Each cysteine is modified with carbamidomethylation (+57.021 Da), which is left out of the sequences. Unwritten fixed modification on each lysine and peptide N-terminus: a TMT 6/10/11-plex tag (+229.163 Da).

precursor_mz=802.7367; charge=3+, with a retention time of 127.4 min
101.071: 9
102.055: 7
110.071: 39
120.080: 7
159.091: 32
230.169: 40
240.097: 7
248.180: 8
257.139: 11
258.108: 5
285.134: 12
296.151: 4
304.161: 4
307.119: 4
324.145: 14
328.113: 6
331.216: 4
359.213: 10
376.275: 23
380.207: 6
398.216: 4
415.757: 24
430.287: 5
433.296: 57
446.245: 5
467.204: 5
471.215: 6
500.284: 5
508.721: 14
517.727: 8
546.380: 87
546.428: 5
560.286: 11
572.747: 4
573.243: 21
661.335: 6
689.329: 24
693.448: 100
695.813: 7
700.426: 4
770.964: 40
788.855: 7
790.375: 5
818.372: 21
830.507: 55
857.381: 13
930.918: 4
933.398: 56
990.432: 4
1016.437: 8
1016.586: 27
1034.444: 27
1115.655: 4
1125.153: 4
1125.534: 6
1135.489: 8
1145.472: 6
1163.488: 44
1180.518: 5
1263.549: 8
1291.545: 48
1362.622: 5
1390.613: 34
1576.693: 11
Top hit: ESNEEDTEQVWHFLGK
Certainty: high, 99%
Modifications: only the fixed ones
Monoisotopic mass: 2405.1905 Da
Mass error: -0.9 ppm
Bonds covered: 15 of 15
Protein: inorganic diphosphatase (PPA2, A0ABI7ZF46)
Protein positions: 327-342
Taxon: Felis catus
Stretches of unproven order: none
Fragment assignments:
101.071: 9 <imm Q>
102.055: 7 <imm E>
110.071: 39 <imm H>
120.080: 7 <imm F>
159.091: 32 <imm W>
230.169: 40 <whole tag>
240.097: 7 <EQ-H2O internal>
248.180: 8 <?>
257.139: 11 <HF-CO internal>
258.108: 5 <EQ internal>
285.134: 12 <HF internal>
296.151: 4 <WH-CO internal>
304.161: 4 <?>
307.119: 4 <?>
324.145: 14 <WH internal>
328.113: 6 <?>
331.216: 4 <a1>
359.213: 10 <b1>
376.275: 23 <y1>
380.207: 6 <?>
398.216: 4 <HFL internal>
415.757: 24 <y5++>
430.287: 5 <?>
433.296: 57 <y2>
446.245: 5 <b2>
467.204: 5 <?>
471.215: 6 <WHF internal>
500.284: 5 <y6-NH3++>
508.721: 14 <?>
517.727: 8 <?>
546.380: 87 <y3>
546.428: 5 <?>
560.286: 11 <b3>
572.747: 4 <?>
573.243: 21 <?>
661.335: 6 <a4>
689.329: 24 <b4>
693.448: 100 <y4>
695.813: 7 <?>
700.426: 4 <?>
770.964: 40 <?>
788.855: 7 <?>
790.375: 5 <a5>
818.372: 21 <b5>
830.507: 55 <y5>
857.381: 13 <b12++>
930.918: 4 <b13++>
933.398: 56 <b6>
990.432: 4 <?>
1016.437: 8 <b7-H2O>
1016.586: 27 <y6>
1034.444: 27 <b7>
1115.655: 4 <y7>
1125.153: 4 <?>
1125.534: 6 <?>
1135.489: 8 <a8>
1145.472: 6 <b8-H2O>
1163.488: 44 <b8>
1180.518: 5 <?>
1263.549: 8 <a9>
1291.545: 48 <b9>
1362.622: 5 <a10>
1390.613: 34 <b10>
1576.693: 11 <b11>

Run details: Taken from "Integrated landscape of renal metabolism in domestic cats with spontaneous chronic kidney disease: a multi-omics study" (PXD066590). Source organism: Felis catus. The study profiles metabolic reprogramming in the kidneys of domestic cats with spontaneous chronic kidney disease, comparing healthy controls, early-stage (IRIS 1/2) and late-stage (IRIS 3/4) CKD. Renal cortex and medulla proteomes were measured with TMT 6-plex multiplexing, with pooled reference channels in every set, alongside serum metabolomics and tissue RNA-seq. Conditions of this sample: material: kidney medulla. The protease here was trypsin. Acquisition instrument: Orbitrap Fusion Lumos.